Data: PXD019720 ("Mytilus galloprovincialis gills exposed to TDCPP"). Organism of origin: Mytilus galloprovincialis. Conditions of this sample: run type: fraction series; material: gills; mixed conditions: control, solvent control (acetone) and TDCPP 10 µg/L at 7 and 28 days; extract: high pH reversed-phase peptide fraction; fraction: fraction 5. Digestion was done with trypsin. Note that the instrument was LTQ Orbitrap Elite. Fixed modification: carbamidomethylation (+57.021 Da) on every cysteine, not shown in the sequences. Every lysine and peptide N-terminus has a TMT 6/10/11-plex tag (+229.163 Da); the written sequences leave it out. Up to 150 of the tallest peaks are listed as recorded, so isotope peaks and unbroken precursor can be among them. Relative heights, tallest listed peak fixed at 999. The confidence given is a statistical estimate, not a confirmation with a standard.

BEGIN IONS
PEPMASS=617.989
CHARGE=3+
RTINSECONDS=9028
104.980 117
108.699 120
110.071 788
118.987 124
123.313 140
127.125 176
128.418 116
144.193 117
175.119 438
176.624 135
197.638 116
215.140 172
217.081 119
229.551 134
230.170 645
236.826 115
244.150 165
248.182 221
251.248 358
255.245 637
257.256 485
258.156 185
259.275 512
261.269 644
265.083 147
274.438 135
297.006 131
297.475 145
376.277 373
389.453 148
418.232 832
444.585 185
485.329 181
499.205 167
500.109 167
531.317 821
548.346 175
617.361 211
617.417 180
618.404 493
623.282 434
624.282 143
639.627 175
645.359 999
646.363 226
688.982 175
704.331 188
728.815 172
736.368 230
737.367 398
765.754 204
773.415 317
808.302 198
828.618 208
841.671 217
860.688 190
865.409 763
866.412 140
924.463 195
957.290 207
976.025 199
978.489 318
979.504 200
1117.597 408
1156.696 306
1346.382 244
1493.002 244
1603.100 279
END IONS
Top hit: MGLNQTLELSEMTR [0.99]
Modifications: only the fixed ones
Theoretical neutral mass: 1850.9433 Da
Intensity explained: 38%
Protein: Rootletin (MGAL_10B030738, A0A8B6DTX0)
Measured neutral mass: 1850.945 Da
Order taken from the database: M1-G2, S10-T13
Matched peaks: 127.125: tag reporter, 175.119: y1, 230.170: cleaved tag, 258.156: y2-H2O, 418.232: b2, 531.317: b3, 617.361: a4, 623.282: y5, 624.282: y5 isotope, 645.359: b4, 646.363: b4 isotope, 736.368: y6, 737.367: y13-H2O 2+, 773.415: b5, 865.409: y7, 866.412: y7 isotope, 978.489: y8